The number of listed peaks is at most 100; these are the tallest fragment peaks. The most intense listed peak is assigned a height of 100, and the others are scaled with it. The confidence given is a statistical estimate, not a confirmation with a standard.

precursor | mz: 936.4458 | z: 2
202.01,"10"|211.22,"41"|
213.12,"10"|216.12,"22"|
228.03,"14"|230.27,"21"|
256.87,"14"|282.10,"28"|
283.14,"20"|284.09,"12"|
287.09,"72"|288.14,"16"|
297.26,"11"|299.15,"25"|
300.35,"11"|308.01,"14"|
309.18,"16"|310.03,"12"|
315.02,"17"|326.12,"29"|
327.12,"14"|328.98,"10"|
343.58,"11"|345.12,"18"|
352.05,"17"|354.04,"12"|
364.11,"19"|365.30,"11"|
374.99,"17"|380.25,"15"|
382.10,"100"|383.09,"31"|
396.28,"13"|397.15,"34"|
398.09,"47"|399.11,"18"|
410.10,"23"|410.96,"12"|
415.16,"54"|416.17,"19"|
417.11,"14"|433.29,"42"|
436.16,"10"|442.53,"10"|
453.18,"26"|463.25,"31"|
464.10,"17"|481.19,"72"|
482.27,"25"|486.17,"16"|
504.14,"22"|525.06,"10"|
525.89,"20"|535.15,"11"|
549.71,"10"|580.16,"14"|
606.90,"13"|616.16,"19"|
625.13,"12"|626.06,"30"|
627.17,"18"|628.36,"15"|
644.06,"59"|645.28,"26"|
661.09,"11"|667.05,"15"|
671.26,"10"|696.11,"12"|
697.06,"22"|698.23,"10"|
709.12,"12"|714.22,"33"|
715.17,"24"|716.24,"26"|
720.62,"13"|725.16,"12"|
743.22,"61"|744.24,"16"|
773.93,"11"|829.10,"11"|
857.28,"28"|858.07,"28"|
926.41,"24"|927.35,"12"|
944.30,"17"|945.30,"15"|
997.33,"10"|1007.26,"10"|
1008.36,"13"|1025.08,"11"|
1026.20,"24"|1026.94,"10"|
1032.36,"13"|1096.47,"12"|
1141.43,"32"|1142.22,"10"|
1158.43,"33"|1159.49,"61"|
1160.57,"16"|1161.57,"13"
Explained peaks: 382.10 -> b3, 481.19 -> b4, 743.22 -> b6, 644.06 -> b5, 433.29 -> y5, 1158.43 -> b10, 714.22 -> y8, 1141.43 -> b10-NH3, 463.25 -> b4-H2O, 383.09 -> b3+i, 626.06 -> b5-H2O, 857.28 -> b7, 453.18 -> a4, 482.27 -> b4+i, 926.41 -> b8-H2O, 504.14 -> y6, 616.16 -> a5, 364.11 -> b3-H2O, 944.30 -> b8, 486.17 -> y6-H2O, 744.24 -> b6+i, 354.04 -> a3, 725.16 -> b6-H2O
Sequence: EDHVYVNSVDPLAQGGTA (0.99)
Modified residues: none; Chemical formula: C80H122N22O30; Calculated mass: 1870.8697 Da; Precursor error: +3.9 ppm; Share of listed intensity explained: 36%; Bond coverage: 9 of 17; From protein: Iron-uptake system-binding protein (feuA, P40409); Taxon: Bacillus subtilis; Peptide ends: one end was not made by the enzyme; Residues the ladder does not order: E1-H3, V9-D10, P11-L12, Q14-A18

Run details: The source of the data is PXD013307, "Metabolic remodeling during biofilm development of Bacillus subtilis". Sample from Bacillus subtilis subsp. subtilis NCIB 3610 = ATCC 6051 = DSM 10. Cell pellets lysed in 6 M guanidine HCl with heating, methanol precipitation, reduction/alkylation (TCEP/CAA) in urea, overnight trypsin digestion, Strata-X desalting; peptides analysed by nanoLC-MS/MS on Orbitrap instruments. Sample details: strain: NCIB 3610; material: pellicle biofilm cells; time: 28 h. Peptides were produced with trypsin as the protease. Method used for fragmentation: HCD. Fragment tolerance: 0.5 m/z.